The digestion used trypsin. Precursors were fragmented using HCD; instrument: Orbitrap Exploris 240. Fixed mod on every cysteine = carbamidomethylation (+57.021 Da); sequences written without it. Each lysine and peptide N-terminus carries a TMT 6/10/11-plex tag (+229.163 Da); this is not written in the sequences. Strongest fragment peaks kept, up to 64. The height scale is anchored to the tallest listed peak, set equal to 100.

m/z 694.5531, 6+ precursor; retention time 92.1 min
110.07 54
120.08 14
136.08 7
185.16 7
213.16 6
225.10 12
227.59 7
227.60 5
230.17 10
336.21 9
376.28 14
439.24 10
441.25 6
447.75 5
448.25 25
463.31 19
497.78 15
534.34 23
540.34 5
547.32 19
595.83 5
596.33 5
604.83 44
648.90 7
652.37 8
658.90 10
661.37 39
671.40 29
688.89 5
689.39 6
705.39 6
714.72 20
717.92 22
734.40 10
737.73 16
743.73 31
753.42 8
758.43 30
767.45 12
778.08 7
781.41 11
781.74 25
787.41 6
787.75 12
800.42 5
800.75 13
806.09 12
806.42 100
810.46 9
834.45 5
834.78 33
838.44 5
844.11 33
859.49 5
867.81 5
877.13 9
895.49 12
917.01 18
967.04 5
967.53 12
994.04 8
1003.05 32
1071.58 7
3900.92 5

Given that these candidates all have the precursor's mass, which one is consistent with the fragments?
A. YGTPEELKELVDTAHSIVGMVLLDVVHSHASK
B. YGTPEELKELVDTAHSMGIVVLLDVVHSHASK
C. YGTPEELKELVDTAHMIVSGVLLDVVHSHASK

B = YGTPEELKELVDTAHSMGIVVLLDVVHSHASK.

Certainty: 0.99
Assigned peaks: [(376.28, "y1"), (463.31, "y2"), (534.34, "y3"), (671.40, "y4"), (336.21, "y4++"), (758.43, "y5"), (895.49, "y6"), (448.25, "y6++"), (497.78, "y7++"), (547.32, "y8++"), (604.83, "y9++"), (661.37, "y10++"), (441.25, "y10+++"), (717.92, "y11++"), (767.45, "y12++"), (688.89, "b8++"), (753.42, "b9++"), (859.49, "b11++"), (917.01, "b12++"), (967.53, "b13++"), (1003.05, "b14++"), (1071.58, "b15++"), (714.72, "b15+++"), (743.73, "b16+++"), (787.41, "b17+++"), (806.42, "b18+++"), (844.11, "b19+++"), (877.13, "b20+++"), (439.24, "y6-H2O++"), (595.83, "y9-H2O++"), (652.37, "y10-H2O++"), (994.04, "b14-H2O++"), (185.16, "internal LV-CO"), (213.16, "internal LV"), (225.10, "internal HS"), (110.07, "Imm-H"), (136.08, "Imm-Y"), (230.17, "whole tag"), (596.33, "y9-H2O++ M+1"), (689.39, "b8++ M+1"), (787.75, "b17+++ M+1")]